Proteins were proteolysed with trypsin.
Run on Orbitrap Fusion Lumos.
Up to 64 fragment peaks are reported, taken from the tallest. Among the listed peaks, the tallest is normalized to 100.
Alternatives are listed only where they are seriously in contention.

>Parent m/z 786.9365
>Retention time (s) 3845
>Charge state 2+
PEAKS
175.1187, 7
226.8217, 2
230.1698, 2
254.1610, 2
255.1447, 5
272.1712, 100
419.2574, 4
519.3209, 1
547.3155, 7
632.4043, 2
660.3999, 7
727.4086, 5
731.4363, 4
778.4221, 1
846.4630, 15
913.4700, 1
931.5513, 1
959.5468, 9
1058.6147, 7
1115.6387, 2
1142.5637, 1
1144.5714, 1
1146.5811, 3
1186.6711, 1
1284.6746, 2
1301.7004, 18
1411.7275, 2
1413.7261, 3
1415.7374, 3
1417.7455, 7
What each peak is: y1 at 175.1187 | y2 at 272.1712 | y7 at 727.4086 | y9 at 913.4700 | b1 at 419.2574 | b2 at 547.3155 | b3 at 660.3999 | b4 at 731.4363 | b5 at 846.4630 | b6 at 959.5468 | b7 at 1058.6147 | b8 at 1115.6387 | b9 at 1186.6711 | b10 at 1301.7004 | y2-18 at 254.1610 | y2-17 at 255.1447 | b10-17 at 1284.6746 | a2 at 519.3209 | a3 at 632.4043 | a6 at 931.5513 | precursor-17^2 at 778.4221
Match: [TMTpro]-NQIADLVGADPR
Assignment confidence: almost certain
Lower-ranked matches: none close
Calculated mass: 1571.8592 Da; Mass error: -0.5 ppm; Explained intensity: 90%; Bond coverage: 11 of 11; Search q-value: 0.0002; Observed mass: 1571.858 Da; Order not shown by the fragments: none